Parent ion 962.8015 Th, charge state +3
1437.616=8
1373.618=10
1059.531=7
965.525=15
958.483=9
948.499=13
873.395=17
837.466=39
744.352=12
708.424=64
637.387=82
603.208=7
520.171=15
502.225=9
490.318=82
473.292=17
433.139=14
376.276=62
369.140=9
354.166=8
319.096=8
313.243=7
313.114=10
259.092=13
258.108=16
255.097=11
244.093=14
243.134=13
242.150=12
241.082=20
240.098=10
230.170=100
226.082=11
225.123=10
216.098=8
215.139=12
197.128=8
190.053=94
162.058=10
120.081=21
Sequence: [+42.0106]-M[+15.9949]ENSTTTISREELEELQEAFNK[+229.1629], probability 99%
Modified residues: acetylation on the N-terminus, oxidation on M1 and a TMT 6/10/11-plex tag on K22 | Precursor mass error: +0.8 ppm | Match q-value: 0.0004 | Organism: Homo sapiens | Order taken from the database: T5-E12, L13-L16
Ion assignments:
1437.616=8 = b12+
1373.618=10 = b12-CH4SO+
1059.531=7 = unassigned
965.525=15 = y6+
958.483=9 = unassigned
948.499=13 = y6-NH3+
873.395=17 = unassigned
837.466=39 = y5+
744.352=12 = unassigned
708.424=64 = y4+
637.387=82 = y3+
603.208=7 = b5-H2O+
520.171=15 = b4+
502.225=9 = SREE internal
490.318=82 = y2+
473.292=17 = y2-NH3+
433.139=14 = b3+
376.276=62 = y1+
369.140=9 = b3-CH4SO+
354.166=8 = unassigned
319.096=8 = b2+
313.243=7 = unassigned
313.114=10 = unassigned
259.092=13 = EE internal
258.108=16 = QE internal
255.097=11 = b2-CH4SO+
244.093=14 = EN internal
243.134=13 = EL internal
242.150=12 = LQ internal
241.082=20 = EE-H2O internal
240.098=10 = QE-H2O internal
230.170=100 = tag ion
226.082=11 = EN-H2O internal
225.123=10 = EL-H2O internal
216.098=8 = EN-CO internal
215.139=12 = TI internal
197.128=8 = TI-H2O internal
190.053=94 = b1+
162.058=10 = a1+
120.081=21 = F immonium

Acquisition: Organism: Homo sapiens. Experimental condition: run type: fraction series; material: cells; fraction: 2. Proteolysis was carried out with trypsin. Measured on Q Exactive HF (HCD).